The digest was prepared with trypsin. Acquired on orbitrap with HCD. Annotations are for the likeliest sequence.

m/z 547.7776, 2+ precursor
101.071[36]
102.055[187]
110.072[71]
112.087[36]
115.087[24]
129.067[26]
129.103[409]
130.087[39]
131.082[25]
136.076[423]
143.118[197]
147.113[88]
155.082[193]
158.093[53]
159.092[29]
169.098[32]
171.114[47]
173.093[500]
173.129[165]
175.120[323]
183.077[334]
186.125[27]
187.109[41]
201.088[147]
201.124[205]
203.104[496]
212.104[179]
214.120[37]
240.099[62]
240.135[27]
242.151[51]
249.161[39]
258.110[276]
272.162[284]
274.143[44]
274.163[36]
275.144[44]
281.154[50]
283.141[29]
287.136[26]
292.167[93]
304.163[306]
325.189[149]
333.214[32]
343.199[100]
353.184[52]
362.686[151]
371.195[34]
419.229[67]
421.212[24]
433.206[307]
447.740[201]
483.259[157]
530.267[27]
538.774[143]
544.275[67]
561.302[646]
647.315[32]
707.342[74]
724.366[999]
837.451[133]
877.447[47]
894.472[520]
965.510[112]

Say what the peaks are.
internal AG-CO 101.071, a(1) 102.055, R-NH3 immonium 112.087, internal AG 129.067, Y immonium 136.076, internal GL-CO 143.118, y(1)-NH3 158.093, internal GL 171.114, a(2) 173.093, y(1) 175.120, b(2)-H2O 183.077, b(2) 201.088, b(3)-H2O 240.099, internal AGL 242.151, b(3) 258.110, y(4)++ 281.154, y(2)-NH3 287.136, internal YK 292.167, y(2) 304.163, a(4) 343.199, b(4)-H2O 353.184, y(5)++ 362.686, b(4) 371.195, y(6)++ 419.229, internal YKE 421.212, y(3) 433.206, y(7)++ 447.740, y(8)++ 483.259, p-H2O++ 538.774, y(4)-NH3 544.275, y(4) 561.302, y(5)-NH3 707.342, y(5) 724.366, y(6) 837.451, y(7)-NH3 877.447, y(7) 894.472, y(8) 965.510

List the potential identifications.
EAGLYKEER (0.99)

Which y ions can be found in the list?
y1, y2, y3, y4, y5, y6, y7 and y8.

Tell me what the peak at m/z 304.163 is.
At m/z 304.163 the ion is y(2), which denotes the last 2 residues (ER), charge 1+.

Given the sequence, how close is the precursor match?
By calculation the m/z is 547.7775, which means an error of +0.2 ppm.

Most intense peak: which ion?
m/z 724.366 is due to y(5), that is, the last 5 residues (YKEER), charge 1+.